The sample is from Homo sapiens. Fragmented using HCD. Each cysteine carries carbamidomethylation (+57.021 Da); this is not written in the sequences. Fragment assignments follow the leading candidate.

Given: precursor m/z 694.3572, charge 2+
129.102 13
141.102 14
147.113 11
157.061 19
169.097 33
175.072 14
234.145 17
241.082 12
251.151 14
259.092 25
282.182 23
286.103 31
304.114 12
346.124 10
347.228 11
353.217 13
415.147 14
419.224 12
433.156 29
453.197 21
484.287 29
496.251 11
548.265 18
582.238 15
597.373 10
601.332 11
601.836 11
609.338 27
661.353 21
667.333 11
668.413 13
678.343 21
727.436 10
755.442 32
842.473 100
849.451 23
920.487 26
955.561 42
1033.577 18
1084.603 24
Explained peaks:
y1	147.113
y2	234.145
y3	347.228
y4	484.287
y5	597.373
y6	668.413
y7	755.442
y8	842.473
y9	955.561
y10	1084.603
b2	175.072
b3	304.114
b4	433.156
y1-H2O	129.102
b2-H2O	157.061
b3-H2O	286.103
b4-H2O	415.147
internal EE-H2O	241.082
internal LH	251.151
internal EE	259.092
internal SEE	346.124
Proposed peptides:
#1 SSEELSSALHLSK (0.99)
Modifications: none; Monoisotopic mass: 1386.6991 Da; Precursor error: +0.6 ppm; Explained intensity: 59%; Backbone bonds with an ion: 11 of 12; Source protein: N-terminal EF-hand calcium-binding protein 1 (NECAB1, Q8N987); Neutral mass: 1386.700 Da